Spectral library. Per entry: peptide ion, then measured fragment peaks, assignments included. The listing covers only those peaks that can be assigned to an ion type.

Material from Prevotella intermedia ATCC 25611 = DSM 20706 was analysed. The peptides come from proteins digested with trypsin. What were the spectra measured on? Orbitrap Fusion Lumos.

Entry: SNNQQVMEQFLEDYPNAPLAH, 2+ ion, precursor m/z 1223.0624
120.081 = 7 <imm. F>
156.077 = 24 <y1>
202.082 = 16 <b2>
227.114 = 22 <y2>
243.109 = 17 <internal-NQ>
283.140 = 20 <internal-PNA>
299.098 = 13 <b3-17>
316.124 = 12 <b3>
437.251 = 95 <y4>
444.183 = 22 <b4>
493.277 = 14 <internal-PNAPL>
508.287 = 26 <y5>
555.216 = 34 <b5-17>
564.315 = 25 <internal-PNAPLA>
572.240 = 21 <b5>
719.384 = 100 <y7>
882.448 = 56 <y8>
914.373 = 13 <b8-17>
1126.513 = 21 <y10>
1214.547 = 15 <parent-17(2+)>
1239.594 = 14 <y11>
1386.657 = 13 <y12>
1774.815 = 36 <y15>
P(correct): 0.99

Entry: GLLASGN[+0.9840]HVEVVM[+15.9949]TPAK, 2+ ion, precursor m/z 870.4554
129.102 = 12 <y1-18>
130.086 = 8 <y1-17>
143.118 = 16 <a2>
147.113 = 23 <y1>
169.097 = 8 <internal-PA>
171.113 = 22 <b2>
218.150 = 12 <y2>
284.197 = 51 <b3>
297.193 = 9 <y3-18>
315.203 = 100 <y3>
355.234 = 11 <b4>
397.147 = 6 <internal-SGN[+0.9840]H>
416.251 = 23 <y4>
499.289 = 11 <b6>
531.801 = 5 <y10-64(2+)>
563.286 = 17 <y5>
563.801 = 10 <y10(2+)>
598.356 = 9 <y6-64>
649.826 = 6 <y12(2+)>
661.344 = 8 <y13-64(2+)>
662.354 = 17 <y6>
693.341 = 17 <y13(2+)>
696.861 = 10 <y14-64(2+)>
697.426 = 5 <y7-64>
723.379 = 11 <a8>
728.860 = 16 <y14(2+)>
751.375 = 25 <b8>
753.402 = 10 <y15-64(2+)>
761.423 = 10 <y7>
785.402 = 14 <y15(2+)>
822.447 = 12 <a9>
826.468 = 20 <y8-64>
838.456 = 36 <parent-64(2+)>
850.444 = 23 <b9>
861.449 = 11 <parent-18(2+)>
861.951 = 13 <parent-18(2+) 13C>
890.466 = 28 <y8>
925.537 = 13 <y9-64>
979.486 = 27 <b10>
989.533 = 16 <y9>
1050.559 = 8 <a11>
1062.592 = 9 <y10-64>
1078.554 = 33 <b11>
1126.592 = 11 <y10>
1149.628 = 7 <a12>
1177.623 = 30 <b12>
1234.644 = 10 <y12-64>
1260.661 = 7 <b13-64>
1298.641 = 11 <y12>
1321.674 = 14 <y13-64>
1324.658 = 10 <b13>
1361.707 = 8 <b14-64>
1385.675 = 16 <y13>
1392.713 = 10 <y14-64>
1407.697 = 8 <b14-18>
1425.706 = 7 <b14>
1456.711 = 9 <y14>
P(correct): 0.98

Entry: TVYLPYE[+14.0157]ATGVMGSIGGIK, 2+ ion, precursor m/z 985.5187
129.102 = 5 <y1-18>
136.076 = 63 <imm. Y>
147.113 = 5 <y1>
173.128 = 47 <a2>
201.124 = 92 <b2>
233.129 = 24 <internal-PY-28>
249.160 = 17 <internal-YL-28>
261.124 = 29 <internal-PY>
263.140 = 4 <internal-VY>
277.155 = 4 <internal-YL>
317.219 = 5 <y3>
346.177 = 4 <b3-18>
364.187 = 84 <b3>
374.241 = 22 <y4>
404.182 = 28 <internal-PYE[+14.0157]>
475.220 = 13 <internal-PYE[+14.0157]A>
477.272 = 7 <b4>
487.325 = 11 <y5>
574.357 = 10 <y6>
576.266 = 5 <internal-PYE[+14.0157]AT>
631.379 = 27 <y7>
633.289 = 5 <internal-PYE[+14.0157]ATG>
747.388 = 4 <y15(2+)>
747.891 = 5 <y15(2+) 13C>
762.419 = 38 <y8>
861.485 = 10 <y9>
918.510 = 34 <y10>
1019.556 = 40 <y11>
1090.594 = 37 <y12>
1233.652 = 29 <y13>
1396.720 = 16 <y14>
1475.761 = 6 <y15-18>
1493.768 = 100 <y15>
P(correct): 0.90